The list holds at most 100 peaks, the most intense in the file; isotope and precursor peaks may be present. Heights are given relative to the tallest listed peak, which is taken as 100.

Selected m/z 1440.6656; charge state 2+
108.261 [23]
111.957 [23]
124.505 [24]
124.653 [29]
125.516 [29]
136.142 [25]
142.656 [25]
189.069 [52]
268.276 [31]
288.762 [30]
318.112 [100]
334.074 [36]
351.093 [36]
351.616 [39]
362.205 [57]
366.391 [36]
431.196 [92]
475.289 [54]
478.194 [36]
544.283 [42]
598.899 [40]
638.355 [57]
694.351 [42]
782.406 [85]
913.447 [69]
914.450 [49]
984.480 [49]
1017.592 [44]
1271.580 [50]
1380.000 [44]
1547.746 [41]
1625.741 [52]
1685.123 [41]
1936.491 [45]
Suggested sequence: GMELIASENFVSDEVM(+15.99)QAMGSYLTNK [0.90]
Modified residues: oxidation on M16
Explained intensity: 52%
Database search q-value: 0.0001
Source protein: Serine hydroxymethyltransferase (glyA, A0A2G8I1R4)
Peak labels:
318.112  b3
431.196  b4
782.406  y7
913.447  y8
638.355  y5
362.205  y3
475.289  y4
1625.741  y15-CH4SO
189.069  b2
984.480  y9
914.450  y8 isotope
544.283  b5
478.194  int SENF

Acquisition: The sample derives from Prevotella intermedia ATCC 25611 = DSM 20706. Experimental condition: strain: ATCC 25611. Digestion: trypsin. Instrument = Orbitrap Fusion Lumos.